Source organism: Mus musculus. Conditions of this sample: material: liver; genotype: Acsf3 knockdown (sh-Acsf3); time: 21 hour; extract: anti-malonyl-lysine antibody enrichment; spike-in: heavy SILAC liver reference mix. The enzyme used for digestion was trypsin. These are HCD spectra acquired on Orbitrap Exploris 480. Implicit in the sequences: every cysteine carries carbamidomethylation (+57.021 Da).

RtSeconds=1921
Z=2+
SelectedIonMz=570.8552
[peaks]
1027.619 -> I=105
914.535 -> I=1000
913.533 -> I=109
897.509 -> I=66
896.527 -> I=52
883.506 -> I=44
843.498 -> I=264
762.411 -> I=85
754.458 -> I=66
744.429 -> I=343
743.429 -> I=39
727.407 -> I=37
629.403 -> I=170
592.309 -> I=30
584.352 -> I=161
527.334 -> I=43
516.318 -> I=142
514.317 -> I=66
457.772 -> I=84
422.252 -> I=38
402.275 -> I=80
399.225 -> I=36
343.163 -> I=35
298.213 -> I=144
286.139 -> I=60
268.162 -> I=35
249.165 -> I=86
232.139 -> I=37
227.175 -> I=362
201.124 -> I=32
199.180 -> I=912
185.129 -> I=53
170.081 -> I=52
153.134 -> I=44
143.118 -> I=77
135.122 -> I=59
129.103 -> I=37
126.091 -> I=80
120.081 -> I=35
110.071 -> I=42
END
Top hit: IIAVDINK[+6.0201]DK[+6.0201]
Est. probability: 99%
PTMs: a heavy SILAC label on K8 and a heavy SILAC label on K10; Chemical formula: C38[13C]12H89N13O16; Monoisotopic mass: 1139.6953 Da; Precursor error: +0.5 ppm; Share of listed intensity explained: 81%; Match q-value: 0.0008; Source protein: Alcohol dehydrogenase 1 (Adh1, P00329); Position in protein: 220-229; Residues whose order the peaks leave open: none
Fragment assignments:
y1-18: 135.122
y1: 153.134
internal IA: 185.129
a2: 199.180
b2: 227.175
internal NK[+6.0201]: 249.165
y2: 268.162
internal AVD: 286.139
b3: 298.213
internal DIN: 343.163
internal IAVD: 399.225
y3: 402.275
y7^2: 422.252
y8^2: 457.772
y9^2: 514.317
y4: 516.318
y5: 629.403
y6-17: 727.407
y6: 744.429
y7: 843.498
y8-18: 896.527
y8-17: 897.509
y8: 914.535
y9: 1027.619